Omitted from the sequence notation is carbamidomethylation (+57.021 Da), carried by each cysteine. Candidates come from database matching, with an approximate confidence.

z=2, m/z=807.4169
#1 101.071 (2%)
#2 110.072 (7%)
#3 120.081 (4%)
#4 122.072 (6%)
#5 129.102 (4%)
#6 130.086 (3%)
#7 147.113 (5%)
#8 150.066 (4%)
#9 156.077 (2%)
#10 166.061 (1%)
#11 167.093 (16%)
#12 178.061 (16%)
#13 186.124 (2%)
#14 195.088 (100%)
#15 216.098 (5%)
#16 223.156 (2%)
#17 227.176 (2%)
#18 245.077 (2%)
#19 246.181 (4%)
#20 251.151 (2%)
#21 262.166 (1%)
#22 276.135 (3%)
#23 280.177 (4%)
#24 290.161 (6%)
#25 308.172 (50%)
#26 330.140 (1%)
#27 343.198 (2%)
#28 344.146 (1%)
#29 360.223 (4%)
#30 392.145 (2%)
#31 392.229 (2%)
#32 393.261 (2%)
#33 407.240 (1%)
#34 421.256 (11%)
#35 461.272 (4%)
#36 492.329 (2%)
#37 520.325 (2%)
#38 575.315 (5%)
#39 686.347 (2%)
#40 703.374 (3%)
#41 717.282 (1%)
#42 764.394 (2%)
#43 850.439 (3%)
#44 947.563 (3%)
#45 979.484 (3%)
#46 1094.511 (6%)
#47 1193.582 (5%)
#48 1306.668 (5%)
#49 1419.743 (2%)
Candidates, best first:
* GHILVDEFQNTNVK (confident)
Modified residues: none | Precursor mass error: -1.0 ppm | Matched intensity: 88% | Organism: Mus musculus
Peak annotations: y1 147.113, y2 246.181, y3 360.223, y4 461.272, y5 575.315, y6 703.374, y7 850.439, y8 979.484, y9 1094.511, y10 1193.582, y11 1306.668, y12 1419.743, b2 195.088, b3 308.172, b4 421.256, b5 520.325, b7 764.394, y1-H2O 129.102, y1-NH3 130.086, y3-NH3 343.198, y6-NH3 686.347, b3-H2O 290.161, a2 167.093, a3 280.177, a4 393.261, a5 492.329, NT internal 216.098, HI-CO internal 223.156, IL internal 227.176, DE internal 245.077, HI internal 251.151, FQ internal 276.135, NTN internal 330.140, VDE internal 344.146, DEF internal 392.145, immonium Q 101.071, immonium H 110.072, immonium F 120.081

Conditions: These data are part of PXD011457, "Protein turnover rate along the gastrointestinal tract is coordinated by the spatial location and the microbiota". Sample from Mus musculus. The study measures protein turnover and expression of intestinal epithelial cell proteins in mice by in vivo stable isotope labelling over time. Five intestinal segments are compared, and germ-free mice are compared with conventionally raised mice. Recorded for this sample: fraction: SAX fraction pH 11. Proteins were subjected to digestion with trypsin. The data were collected using HCD fragmentation.